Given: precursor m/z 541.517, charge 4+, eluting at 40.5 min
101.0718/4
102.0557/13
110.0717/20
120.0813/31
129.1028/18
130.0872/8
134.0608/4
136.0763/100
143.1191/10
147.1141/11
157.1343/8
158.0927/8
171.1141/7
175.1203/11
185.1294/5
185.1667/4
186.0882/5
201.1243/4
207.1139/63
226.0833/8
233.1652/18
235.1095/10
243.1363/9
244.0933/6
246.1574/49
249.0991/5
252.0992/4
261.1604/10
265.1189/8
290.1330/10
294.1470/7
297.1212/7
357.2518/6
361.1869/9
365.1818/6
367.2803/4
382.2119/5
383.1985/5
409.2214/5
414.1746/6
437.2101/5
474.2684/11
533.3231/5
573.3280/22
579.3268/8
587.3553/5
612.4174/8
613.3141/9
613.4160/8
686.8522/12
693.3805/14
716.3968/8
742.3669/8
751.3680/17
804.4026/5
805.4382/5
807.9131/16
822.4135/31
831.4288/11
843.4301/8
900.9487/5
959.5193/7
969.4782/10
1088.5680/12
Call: AYENAIEFHEKDELLDAR - high, 99%
Chemical formula: C95H143N25O33
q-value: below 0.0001
Source protein: PUP1 protein homolog (YIL077C, P40508)
Position in protein: 32-49
Matched peaks: 102.0557 is imm E, 110.0717 is imm H, 120.0813 is imm F, 136.0763 is imm Y, 157.1343 is internal AI-CO, 158.0927 is y(1)-NH3, 175.1203 is y(1), 185.1294 is internal AI, 186.0882 is internal NA, 207.1139 is a(2), 226.0833 is internal EN-H2O, 235.1095 is b(2), 243.1363 is internal IE, 244.0933 is internal EN, 246.1574 is y(2), 361.1869 is y(3), 474.2684 is y(4), 587.3553 is y(5), 613.3141 is y(10) 2+, 686.8522 is y(11) 2+, 716.3968 is y(6), 742.3669 is y(12)-H2O 2+, 751.3680 is y(12) 2+, 807.9131 is y(13) 2+, 831.4288 is y(7), 843.4301 is y(14) 2+, 959.5193 is y(8), 1088.5680 is y(9)

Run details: The sample material stems from Saccharomyces cerevisiae. Proteins were cut into peptides with trypsin. Fragmentation used: HCD.